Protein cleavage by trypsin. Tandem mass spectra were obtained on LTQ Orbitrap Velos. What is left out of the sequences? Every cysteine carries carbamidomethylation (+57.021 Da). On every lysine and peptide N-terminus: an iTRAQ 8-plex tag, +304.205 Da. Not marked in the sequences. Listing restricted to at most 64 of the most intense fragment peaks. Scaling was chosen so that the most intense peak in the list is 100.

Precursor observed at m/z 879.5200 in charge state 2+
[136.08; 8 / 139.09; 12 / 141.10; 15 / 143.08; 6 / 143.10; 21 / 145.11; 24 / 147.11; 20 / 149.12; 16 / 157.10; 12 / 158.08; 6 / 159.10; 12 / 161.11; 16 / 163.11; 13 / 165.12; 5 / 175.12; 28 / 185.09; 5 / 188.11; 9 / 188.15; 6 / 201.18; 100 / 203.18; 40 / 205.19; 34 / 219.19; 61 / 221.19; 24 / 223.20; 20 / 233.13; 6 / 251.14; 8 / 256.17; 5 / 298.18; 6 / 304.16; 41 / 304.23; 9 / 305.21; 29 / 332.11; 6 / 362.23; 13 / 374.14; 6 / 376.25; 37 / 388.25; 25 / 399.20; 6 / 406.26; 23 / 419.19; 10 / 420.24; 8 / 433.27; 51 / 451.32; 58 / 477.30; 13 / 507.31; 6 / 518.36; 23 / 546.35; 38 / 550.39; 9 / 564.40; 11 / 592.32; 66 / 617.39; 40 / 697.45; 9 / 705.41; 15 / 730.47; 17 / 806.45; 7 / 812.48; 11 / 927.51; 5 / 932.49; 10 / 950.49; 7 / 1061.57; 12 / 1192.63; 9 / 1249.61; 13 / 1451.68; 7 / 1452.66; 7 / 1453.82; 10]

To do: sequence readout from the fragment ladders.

The precursor has m/z 879.5200 and charge 2+, which gives a neutral mass of 1757.025 Da.

y series, C-terminal residue first, counted from water plus a proton (19.018):
y1 451.32: +432.30 = K(+304.21)
y2 550.39: +99.07 = V
y3 697.45: +147.06 = F
y4 812.48: +115.03 = D
y5 927.51: +115.03 = D
End of the y ladder to MH+: 830.52 = residues left unassigned

Starting from a proton (1.007), the b series reads from the N-terminus:
b1 376.25: +375.24 = A with the terminal +304.21
b2 433.27: +57.02 = G
b3 546.35: +113.08 = L/I
b4 617.39: +71.04 = A
b5 730.47: +113.08 = L/I
b ion 1061.57: +331.10 = residues left unassigned
Taking water and the last b ion from MH+ leaves 678.45 = residues left unassigned

From b 730.47, y 927.51 and the neutral mass: 101.06 = T

Matched to AGIALTDDFVK, 1757.018 Da calc. The steps do not tell L from I, so the letters chosen there are not shown by the ladders.

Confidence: confident
Fragment matches:
cleaved tag	305.21
int(TDD)	332.11
b1	376.25
b2	433.27
y1	451.32
a3	518.36
b3	546.35
y2	550.39
b4	617.39
y3	697.45
b5	730.47
y4	812.48
y5	927.51
b8	1061.57